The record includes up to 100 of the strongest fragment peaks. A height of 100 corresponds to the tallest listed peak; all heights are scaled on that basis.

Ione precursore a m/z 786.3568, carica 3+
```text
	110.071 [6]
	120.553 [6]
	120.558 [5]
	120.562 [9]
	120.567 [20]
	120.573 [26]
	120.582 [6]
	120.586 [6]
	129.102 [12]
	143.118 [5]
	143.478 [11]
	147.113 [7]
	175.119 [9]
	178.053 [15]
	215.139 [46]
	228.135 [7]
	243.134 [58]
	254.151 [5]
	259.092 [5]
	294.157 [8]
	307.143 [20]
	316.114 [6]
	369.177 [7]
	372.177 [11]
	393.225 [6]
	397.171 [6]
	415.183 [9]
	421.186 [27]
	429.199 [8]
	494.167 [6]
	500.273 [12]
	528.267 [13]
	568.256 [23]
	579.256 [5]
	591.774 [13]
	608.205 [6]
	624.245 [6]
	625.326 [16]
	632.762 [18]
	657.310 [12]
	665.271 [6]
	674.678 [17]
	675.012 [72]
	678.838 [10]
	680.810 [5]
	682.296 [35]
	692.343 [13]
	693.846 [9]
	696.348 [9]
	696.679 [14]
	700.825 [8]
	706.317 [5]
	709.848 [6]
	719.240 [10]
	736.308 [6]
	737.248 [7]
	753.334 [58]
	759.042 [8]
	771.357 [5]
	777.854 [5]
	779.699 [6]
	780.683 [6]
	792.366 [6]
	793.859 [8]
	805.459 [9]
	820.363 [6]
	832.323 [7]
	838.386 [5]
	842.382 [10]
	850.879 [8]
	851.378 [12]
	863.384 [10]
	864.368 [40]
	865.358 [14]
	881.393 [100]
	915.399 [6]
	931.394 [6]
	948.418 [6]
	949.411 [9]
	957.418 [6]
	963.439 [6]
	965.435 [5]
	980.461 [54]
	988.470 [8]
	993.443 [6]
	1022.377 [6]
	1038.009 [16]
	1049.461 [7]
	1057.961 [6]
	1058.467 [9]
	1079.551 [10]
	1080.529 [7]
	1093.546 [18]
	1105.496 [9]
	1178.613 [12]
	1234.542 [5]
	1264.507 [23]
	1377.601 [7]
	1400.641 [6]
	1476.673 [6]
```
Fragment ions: 147.113 [y_1], 307.143 [y_2], 421.186 [y_3], 568.256 [y_4], 682.296 [y_5], 753.334 [y_6], 881.393 [y_7], 980.461 [y_8], 1093.546 [y_9], 625.326 [y_10 2+], 1400.641 [y_11], 700.825 [y_11 2+], 793.859 [y_13 2+], 850.879 [y_14 2+], 915.399 [y_15 2+], 993.443 [y_17 2+], 1057.961 [y_18 2+], 243.134 [b_2], 372.177 [b_3], 429.199 [b_4], 528.267 [b_5], 657.310 [b_6], 771.357 [b_7], 842.382 [b_8], 957.418 [b_9], 1264.507 [b_11], 632.762 [b_11 2+], 1377.601 [b_12], 1476.673 [b_13], 838.386 [b_15 2+], 129.102 [y_1-H2O], 665.271 [y_5-NH3], 736.308 [y_6-NH3], 864.368 [y_7-NH3], 963.439 [y_8-NH3], 1049.461 [y_18-NH3 2+], 624.245 [b_11-NH3 2+], 215.139 [a_2], 500.273 [a_5], 780.683 [precursor-NH3 3+], 228.135 [int VQ], 259.092 [int EE], 316.114 [int EEG], 415.183 [int EEGV], 494.167 [int ADC(+47.98)R], 851.378 [y_14 2+ 13C], 1058.467 [y_18 2+ 13C]
Likeliest peptide: IEEGVENADC(+47.98)RIVQANFNC(+57.02)K [90%]
Formula: C95H153N29O37S2 | Theoretical neutral mass: 2356.0424 Da | Matched intensity: 60% | Source protein: Zinc finger protein sdc-3 (sdc-3, P34706) | Residues: 1768-1787 | Precursor neutral mass: 2356.049 Da

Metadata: The sample was sourced from Caenorhabditis elegans. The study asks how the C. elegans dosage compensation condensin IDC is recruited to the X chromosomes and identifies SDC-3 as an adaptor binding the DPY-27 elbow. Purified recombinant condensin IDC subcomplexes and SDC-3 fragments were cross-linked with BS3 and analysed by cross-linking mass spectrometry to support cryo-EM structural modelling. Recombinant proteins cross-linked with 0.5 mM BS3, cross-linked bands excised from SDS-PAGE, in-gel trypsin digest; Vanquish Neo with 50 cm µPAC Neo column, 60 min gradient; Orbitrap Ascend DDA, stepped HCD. Conditions of this sample: treatment: BS3 cross-linking; dose: 0.5 mM BS3; extract: in-gel trypsin digest of cross-linked bands. The proteins had been digested by trypsin. MS used: Orbitrap Ascend.